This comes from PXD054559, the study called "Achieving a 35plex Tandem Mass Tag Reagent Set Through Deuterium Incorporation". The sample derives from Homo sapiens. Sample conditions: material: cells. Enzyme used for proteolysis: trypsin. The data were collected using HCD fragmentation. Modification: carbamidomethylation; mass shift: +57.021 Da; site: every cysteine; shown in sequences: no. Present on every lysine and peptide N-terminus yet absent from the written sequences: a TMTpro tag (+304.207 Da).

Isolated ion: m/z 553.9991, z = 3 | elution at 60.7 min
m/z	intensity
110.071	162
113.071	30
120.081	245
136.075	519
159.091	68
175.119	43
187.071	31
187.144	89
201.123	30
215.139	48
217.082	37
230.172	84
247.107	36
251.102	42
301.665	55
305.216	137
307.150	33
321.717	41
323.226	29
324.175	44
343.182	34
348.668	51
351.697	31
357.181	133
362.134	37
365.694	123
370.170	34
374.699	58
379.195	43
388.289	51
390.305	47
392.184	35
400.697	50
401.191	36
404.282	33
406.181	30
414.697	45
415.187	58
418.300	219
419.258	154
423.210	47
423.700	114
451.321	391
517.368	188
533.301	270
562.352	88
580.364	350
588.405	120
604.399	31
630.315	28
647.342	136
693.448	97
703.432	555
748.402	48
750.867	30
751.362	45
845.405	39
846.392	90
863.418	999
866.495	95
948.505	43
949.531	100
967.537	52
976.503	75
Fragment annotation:
  136.08 imm. Y
  305.22 intact tag
  390.31 a1
  418.30 b1
  451.32 y1
  517.37 b2
  562.35 y2-H2O
  580.36 y2
  588.41 b3
  693.45 y3
  703.43 b4
  866.50 b5
  949.53 b6-H2O
  967.54 b6
Candidate: LVADYTLEK (99%)
Modifications: only the fixed ones
Calculated mass: 1658.9740 Da
Explained intensity: 41%
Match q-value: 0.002
Protein: Helicase ARIP4 (RAD54L2, Q9Y4B4)
Organism: Homo sapiens
Measured neutral mass: 1658.975 Da
Residues whose order the peaks leave open: none